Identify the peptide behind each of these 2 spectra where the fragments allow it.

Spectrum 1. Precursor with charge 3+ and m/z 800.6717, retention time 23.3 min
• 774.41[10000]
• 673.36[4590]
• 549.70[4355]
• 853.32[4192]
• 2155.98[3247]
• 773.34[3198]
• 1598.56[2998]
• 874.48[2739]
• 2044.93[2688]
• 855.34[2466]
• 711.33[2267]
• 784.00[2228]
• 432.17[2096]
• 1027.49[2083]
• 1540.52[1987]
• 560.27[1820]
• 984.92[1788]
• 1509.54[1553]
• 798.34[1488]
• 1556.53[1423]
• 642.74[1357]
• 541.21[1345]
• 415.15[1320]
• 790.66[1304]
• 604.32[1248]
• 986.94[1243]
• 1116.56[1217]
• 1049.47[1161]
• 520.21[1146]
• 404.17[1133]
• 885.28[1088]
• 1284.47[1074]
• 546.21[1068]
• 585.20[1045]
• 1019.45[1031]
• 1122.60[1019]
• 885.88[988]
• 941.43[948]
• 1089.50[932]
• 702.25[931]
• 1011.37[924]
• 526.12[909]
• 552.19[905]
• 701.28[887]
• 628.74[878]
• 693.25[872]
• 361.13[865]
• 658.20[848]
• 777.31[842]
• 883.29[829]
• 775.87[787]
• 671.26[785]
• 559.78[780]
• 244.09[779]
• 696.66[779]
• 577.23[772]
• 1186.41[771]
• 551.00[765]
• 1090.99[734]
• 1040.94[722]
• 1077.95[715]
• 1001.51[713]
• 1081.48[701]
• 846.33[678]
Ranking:
  SASGESGEM[+15.9949]M[+15.9949]EGVDQVTLYSYK - probable
Modifications: oxidation on M9 and oxidation on M10
Chemical formula: C99H154N24O41S2
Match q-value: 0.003
Order not fixed by the main ion series: S1-S3, G7-V13, D14-V16, Y19-K22
Fragment matches:
y4 560.27
y5 673.36
y6 774.41
y9 1116.56
y16++ 941.43
y17++ 984.92
y18++ 1049.47
y19++ 1077.95
b5 432.17
b13 1284.47
y18-NH3++ 1040.94
b15-H2O 1509.54
a5 404.17

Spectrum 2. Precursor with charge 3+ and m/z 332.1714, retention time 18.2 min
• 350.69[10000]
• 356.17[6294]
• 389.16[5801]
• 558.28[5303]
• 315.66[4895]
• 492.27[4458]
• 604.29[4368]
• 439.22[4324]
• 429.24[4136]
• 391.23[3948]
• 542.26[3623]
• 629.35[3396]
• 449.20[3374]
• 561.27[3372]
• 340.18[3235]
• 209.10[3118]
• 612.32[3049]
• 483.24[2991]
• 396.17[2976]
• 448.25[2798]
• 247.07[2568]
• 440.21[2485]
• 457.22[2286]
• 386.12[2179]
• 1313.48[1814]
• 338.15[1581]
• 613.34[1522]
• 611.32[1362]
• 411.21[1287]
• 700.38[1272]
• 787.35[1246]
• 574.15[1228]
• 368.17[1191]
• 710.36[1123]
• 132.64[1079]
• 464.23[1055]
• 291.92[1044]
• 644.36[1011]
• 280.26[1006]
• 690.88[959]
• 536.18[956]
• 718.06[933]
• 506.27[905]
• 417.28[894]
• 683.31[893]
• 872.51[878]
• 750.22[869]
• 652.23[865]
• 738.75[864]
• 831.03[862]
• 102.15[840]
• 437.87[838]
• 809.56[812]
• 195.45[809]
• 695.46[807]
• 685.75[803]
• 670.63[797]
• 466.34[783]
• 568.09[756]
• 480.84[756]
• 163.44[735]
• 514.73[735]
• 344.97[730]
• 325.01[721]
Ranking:
  FFAHTFPK - likely
Fragment matches:
y3 391.23
y4 492.27
y5 629.35
y6 700.38
y6++ 350.69
b5 604.29
y5-H2O 611.32
y5-NH3 612.32
internal HTFP 483.24

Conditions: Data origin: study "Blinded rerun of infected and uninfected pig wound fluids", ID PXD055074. Species of origin: Sus scrofa domesticus. Recorded for this sample: material: wound fluid from dressing; time: 24 hours post infection (day 1); extract: endogenous peptides (30 kDa filtrate). The enzyme used for digestion was trypsin. For these measurements the instrument was timsTOF HT.